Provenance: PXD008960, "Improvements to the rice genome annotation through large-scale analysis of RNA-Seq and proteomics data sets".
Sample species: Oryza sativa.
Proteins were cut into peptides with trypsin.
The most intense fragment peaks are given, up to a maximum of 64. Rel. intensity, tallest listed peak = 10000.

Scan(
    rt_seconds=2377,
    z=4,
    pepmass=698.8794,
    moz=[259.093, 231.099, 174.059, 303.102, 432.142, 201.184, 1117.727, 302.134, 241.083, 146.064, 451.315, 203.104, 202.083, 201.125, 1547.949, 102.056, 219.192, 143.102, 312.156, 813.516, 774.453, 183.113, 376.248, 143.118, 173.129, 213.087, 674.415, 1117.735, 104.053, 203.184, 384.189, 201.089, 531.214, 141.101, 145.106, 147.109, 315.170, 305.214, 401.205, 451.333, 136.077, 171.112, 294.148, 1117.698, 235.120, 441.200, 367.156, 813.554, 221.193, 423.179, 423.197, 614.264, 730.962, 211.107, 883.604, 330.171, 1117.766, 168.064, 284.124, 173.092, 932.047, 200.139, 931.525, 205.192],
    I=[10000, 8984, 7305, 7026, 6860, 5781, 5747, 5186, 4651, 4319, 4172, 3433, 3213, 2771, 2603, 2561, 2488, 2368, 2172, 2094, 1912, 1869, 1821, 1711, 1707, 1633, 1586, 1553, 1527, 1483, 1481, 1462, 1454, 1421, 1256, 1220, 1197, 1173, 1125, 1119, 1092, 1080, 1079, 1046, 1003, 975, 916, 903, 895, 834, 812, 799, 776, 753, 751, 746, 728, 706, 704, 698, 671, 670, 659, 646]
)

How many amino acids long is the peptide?
Length: 19 residues.

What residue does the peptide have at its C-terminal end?
Lysine, K.

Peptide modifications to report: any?
Yes. To be listed: acetylation on the N-terminus, an iTRAQ 8-plex tag on K18 and an iTRAQ 8-plex tag on K19.

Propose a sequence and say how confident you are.
(ac)-MEEVTEAVSNLSITEPHK(itraq8)K(itraq8)
Confidence: 99%
Runners-up: -

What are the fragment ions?
102.056 -> imm E; 104.053 -> imm M; 146.064 -> a1; 174.059 -> b1; 284.124 -> TEA-H2O internal; 302.134 -> TEA internal; 303.102 -> b2; 305.214 -> cleaved tag; 315.170 -> SNL internal; 401.205 -> VTEA internal; 432.142 -> b3; 451.315 -> y1; 531.214 -> b4; 674.415 -> y6++; 730.962 -> y7++; 883.604 -> y2; 1117.727 -> y4; 1547.949 -> y8

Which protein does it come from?
Os06g0602600 protein (Os06g0602600, A0A0P0WYF1), residues 1 to 19.

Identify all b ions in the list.
b1, b2, b3 and b4.

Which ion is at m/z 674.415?
You are looking at y6++ at m/z 674.415, which corresponds to the last 6 residues (TEPHKK), charge 2+.

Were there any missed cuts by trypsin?
1 altogether: after K18.